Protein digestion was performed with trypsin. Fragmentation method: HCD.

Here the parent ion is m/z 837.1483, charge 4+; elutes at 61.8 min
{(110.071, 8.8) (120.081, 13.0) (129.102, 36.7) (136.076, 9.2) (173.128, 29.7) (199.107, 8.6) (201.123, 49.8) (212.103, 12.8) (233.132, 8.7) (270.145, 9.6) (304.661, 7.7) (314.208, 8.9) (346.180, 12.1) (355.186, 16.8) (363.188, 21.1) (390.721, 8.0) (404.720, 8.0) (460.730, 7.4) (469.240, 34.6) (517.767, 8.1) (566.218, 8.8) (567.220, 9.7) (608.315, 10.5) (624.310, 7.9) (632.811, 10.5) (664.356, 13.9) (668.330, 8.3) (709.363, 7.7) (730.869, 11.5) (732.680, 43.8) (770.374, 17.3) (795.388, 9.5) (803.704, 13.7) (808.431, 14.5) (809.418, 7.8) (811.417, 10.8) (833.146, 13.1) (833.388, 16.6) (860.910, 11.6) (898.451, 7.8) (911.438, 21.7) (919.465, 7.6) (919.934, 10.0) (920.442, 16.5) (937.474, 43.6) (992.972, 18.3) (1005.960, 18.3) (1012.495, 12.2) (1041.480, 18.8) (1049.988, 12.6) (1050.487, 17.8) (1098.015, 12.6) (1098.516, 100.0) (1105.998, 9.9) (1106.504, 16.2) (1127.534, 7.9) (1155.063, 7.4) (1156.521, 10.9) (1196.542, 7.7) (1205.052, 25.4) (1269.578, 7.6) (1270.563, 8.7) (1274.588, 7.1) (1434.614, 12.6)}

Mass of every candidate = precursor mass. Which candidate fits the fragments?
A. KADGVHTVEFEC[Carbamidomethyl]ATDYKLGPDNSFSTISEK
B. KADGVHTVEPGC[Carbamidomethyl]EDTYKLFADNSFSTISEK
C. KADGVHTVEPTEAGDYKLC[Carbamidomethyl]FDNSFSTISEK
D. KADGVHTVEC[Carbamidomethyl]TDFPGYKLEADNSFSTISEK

C, KADGVHTVEPTEAGDYKLC[Carbamidomethyl]FDNSFSTISEK.

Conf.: 99%
Fragment ions: imm. H (110.071), imm. F (120.081), y1-H2O (129.102), imm. Y (136.076), internal TV-CO (173.128), internal PT (199.107), internal TV (201.123), b6^2 (304.661), b7-H2O^2 (346.180), b7^2 (355.186), y3 (363.188), b8^2 (404.720), b9-NH3^2 (460.730), b9^2 (469.240), b10^2 (517.767), b6 (608.315), b12^2 (632.811), y6 (664.356), b13^2 (668.330), b7 (709.363), y21^3 (803.704), b8 (808.431), y7 (811.417), y8 (898.451), b9-H2O (919.465), y15^2 (919.934), b9-NH3 (920.442), b9 (937.474), y17^2 (1005.960), y9 (1012.495), y18^2 (1041.480), y19^2 (1105.998), y19^2+i (1106.504), y20^2 (1156.521), y21-NH3^2 (1196.542), y21^2 (1205.052), y22^2 (1269.578), y11 (1274.588), y12 (1434.614)